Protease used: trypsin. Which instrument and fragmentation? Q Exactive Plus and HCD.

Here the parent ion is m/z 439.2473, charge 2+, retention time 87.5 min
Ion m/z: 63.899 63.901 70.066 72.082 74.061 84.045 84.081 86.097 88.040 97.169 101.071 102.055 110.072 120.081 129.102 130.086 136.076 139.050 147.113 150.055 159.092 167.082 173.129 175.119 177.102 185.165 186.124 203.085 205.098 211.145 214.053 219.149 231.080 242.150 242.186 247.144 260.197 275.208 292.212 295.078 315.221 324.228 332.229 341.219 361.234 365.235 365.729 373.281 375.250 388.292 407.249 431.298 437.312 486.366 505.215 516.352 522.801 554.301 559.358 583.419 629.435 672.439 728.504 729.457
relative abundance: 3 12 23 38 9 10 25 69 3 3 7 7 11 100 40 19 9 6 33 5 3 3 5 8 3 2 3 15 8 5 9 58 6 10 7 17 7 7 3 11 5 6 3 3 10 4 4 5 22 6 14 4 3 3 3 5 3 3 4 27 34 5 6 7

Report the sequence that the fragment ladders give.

The 2+ precursor at m/z 439.2473 corresponds to a neutral mass of 876.480 Da.

The y series is read from the C-terminus and starts from water plus a proton (19.018):
y1 147.113: +128.095 = K
y2 260.197: +113.084 = L/I
y3 373.281: +113.084 = L/I
y4 486.366: +113.085 = L/I
y5 583.419: +97.053 = P
Last y -> MH+ (whole peptide): 294.07 = tentatively M(+15.99) + M(+15.99)

b ions in order from the N-terminus, measured from a proton (1.007):
b2 295.078: +294.071 = tentatively M(+15.99) + M(+15.99)
b4 505.215: +210.137 = possibly L/I + P
Last b ion to MH+ minus water: 354.26 = an unassigned stretch

These steps get as far as (294.071 Da)PLLLK, leaving the gaps open. Any L could be I.

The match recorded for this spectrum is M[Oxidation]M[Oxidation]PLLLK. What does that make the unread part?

M[Oxidation]M[Oxidation] weighs 294.071, for the gap of 294.071.
Its calculated mass is 876.481 Da, and the precursor gives 876.480.

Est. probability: 0.99
Marked peaks: imm. L/I at 86.10 | y1-H2O at 129.10 | y1 at 147.11 | y5 at 583.42 | imm. K-NH3 at 84.08 | imm. P at 70.07 | y1-NH3 at 130.09 | p-CH4SO²⁺ at 407.25 | b2 at 295.08 | y2 at 260.20 | y2-H2O at 242.19 | internal PLL at 324.23 | b2-CH4SO at 231.08 | y3 at 373.28 | y6²⁺ at 365.73 | y5²⁺ at 292.21 | b4 at 505.22 | internal PLLL at 437.31 | y4 at 486.37 | b5-CH4SO at 554.30